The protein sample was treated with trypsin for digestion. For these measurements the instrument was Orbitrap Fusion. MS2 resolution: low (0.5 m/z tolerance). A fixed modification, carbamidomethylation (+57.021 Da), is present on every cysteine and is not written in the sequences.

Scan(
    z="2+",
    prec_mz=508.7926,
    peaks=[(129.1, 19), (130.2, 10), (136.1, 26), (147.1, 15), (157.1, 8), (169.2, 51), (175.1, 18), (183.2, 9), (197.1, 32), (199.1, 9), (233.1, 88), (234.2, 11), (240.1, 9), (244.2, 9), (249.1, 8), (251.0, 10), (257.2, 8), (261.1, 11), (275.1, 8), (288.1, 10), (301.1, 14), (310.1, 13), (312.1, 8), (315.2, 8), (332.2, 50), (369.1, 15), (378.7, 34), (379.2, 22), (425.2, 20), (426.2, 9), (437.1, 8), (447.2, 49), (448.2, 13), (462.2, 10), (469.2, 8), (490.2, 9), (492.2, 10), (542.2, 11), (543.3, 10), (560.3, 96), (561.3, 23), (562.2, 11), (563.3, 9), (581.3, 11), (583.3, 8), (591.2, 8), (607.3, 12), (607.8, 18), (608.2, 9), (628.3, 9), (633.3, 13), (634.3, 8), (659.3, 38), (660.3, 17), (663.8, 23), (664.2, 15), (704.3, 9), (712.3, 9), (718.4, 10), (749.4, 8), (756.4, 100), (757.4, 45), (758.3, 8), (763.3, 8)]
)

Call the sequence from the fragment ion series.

Since the precursor at m/z 508.7926 has charge 2+, its neutral mass is 1015.571 Da.

Series: y; read from: C-terminus; start: water plus a proton (19.018):
y1 147.1: +128.1 = K/Q
y2 275.1: +128.0 = K/Q
y3 332.2: +57.1 = G
y4 447.2: +115.0 = D
y5 560.3: +113.1 = L/I
y6 659.3: +99.0 = V
y7 756.4: +97.1 = P
Intact peptide (MH+) less the final y ion: 260.2 = tentatively E + M, or F + L/I, or L/I + M(+15.99), or P + Y, order unknown

These singly charged ions give only part of the sequence: <gap 260.2>PVLDG(K/Q)(K/Q). Leu and Ile weigh the same, so both are written L.

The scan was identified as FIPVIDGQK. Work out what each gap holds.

Gap 260.2 -> FI (260.152)
Calculated mass 1015.570 Da; observed 1015.571 Da.

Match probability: 0.99
Interpreted peaks: 129.1: y1-H2O | 147.1: y1 | 233.1: a2 | 257.2: y2-H2O | 261.1: b2 | 275.1: y2 | 332.2: y3 | 378.7: y7++ | 447.2: y4 | 448.2: y4 13C | 542.2: y5-H2O | 560.3: y5 | 561.3: y5 13C | 659.3: y6 | 660.3: y6 13C | 756.4: y7 | 757.4: y7 13C